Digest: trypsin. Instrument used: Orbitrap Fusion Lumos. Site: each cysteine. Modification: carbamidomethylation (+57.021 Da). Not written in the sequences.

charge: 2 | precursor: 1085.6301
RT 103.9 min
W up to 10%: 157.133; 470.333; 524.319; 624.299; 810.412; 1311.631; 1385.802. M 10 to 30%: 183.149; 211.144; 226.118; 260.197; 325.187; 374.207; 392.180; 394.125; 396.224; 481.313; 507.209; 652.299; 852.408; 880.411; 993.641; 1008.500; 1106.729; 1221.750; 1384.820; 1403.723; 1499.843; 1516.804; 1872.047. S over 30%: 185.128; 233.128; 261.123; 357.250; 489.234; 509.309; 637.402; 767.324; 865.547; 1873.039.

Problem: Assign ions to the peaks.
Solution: 865.547 [y9], 357.250 [y3], 1873.039 [y17], 489.234 [internal PYLD], 767.324 [internal PYLDYD], 261.123 [internal PY], 233.128 [internal PY-CO], 509.309 [internal PGAVAL], 185.128 [b2], 1499.843 [y14], 396.224 [internal PGAVA], 374.207 [internal IPY], 1106.729 [y11], 993.641 [y10], 211.144 [internal IP], 183.149 [internal IP-CO], 507.209 [internal LDYD], 394.125 [internal DYD], 325.187 [internal PGAV], 1384.820 [y13], 392.180 [internal YLD], 1221.750 [y12], 652.299 [internal PYLDY], 226.118 [internal PGA], 260.197 [y2], 470.333 [y4], 157.133 [a2]

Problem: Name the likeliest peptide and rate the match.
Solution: IAIPYLDYDLKPGAVALPLK, probability 0.99

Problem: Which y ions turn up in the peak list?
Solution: y2, y3, y4, y9, y10, y11, y12, y13, y14 and y17.